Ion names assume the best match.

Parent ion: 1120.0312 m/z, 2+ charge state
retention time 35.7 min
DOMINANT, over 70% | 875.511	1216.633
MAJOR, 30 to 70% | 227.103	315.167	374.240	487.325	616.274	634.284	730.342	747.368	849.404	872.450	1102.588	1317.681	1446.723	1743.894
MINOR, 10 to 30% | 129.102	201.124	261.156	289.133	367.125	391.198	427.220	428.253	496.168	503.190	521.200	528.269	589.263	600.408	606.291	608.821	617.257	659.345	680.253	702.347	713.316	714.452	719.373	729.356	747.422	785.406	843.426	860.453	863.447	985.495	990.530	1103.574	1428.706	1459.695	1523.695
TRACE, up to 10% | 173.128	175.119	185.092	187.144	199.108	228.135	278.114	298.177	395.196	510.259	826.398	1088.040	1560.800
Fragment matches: [(395.196, "y(3) +M[+15.9949]TK"), (849.404, "y(7)"), (1523.695, "y(13)"), (826.398, "y(14)(2+) +K"), (201.124, "b(2) +TV"), (315.167, "b(3) +N"), (428.253, "b(4) +L"), (129.102, "y(1)-H2O"), (785.406, "y(7)-CH4SO"), (1459.695, "y(13)-CH4SO"), (173.128, "a(2)"), (1088.040, "p-CH4SO(2+)")]
Top hit: TVNLC[+57.0215]KPADYVEPEIDM[+15.9949]TK (probable)
Elemental formula: C96H155N23O34S2
Calculated mass: 2238.0548 Da
Precursor error: -3.1 ppm
Matched intensity: 15%
Bond coverage: 7 of 18
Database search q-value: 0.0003
Neutral mass: 2238.048 Da
Stretches of unproven order: T1-V2, P7-E12, P13-D16, M17-K19

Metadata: Species of origin: Prevotella intermedia ATCC 25611 = DSM 20706. Sample conditions: strain: ATCC 25611. Digestion enzyme: trypsin. Source instrument: Orbitrap Fusion Lumos.